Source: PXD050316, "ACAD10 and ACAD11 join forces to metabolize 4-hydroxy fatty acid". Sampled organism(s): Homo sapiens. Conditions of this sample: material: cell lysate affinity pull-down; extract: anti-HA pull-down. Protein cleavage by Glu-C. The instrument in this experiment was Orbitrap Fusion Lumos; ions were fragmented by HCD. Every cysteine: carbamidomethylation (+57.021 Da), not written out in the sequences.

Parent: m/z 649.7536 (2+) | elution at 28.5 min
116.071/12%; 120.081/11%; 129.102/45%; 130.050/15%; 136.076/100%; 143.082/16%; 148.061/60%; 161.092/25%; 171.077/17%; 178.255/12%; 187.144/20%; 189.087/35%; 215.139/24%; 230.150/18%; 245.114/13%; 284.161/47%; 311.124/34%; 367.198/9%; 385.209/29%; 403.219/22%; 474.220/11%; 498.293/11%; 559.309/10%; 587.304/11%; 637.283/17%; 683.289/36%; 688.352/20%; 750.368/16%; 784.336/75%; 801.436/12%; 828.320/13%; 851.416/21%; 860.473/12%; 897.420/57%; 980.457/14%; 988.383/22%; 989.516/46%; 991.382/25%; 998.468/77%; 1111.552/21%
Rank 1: SGYYDRMDYE 90%
Molecular formula: C56H75N13O21S
Precursor error: +0.4 ppm
Intensity explained: 25%
Backbone bonds with an ion: 4 of 9
From protein: Matrin-3 (MATR3, P43243)
Residues: 211-220
Organism: Homo sapiens
Annotation: y1 (148.061), y2 (311.124), y6 (828.320), y7 (991.382), b8 (988.383), y1-H2O (130.050), Y immonium (136.076)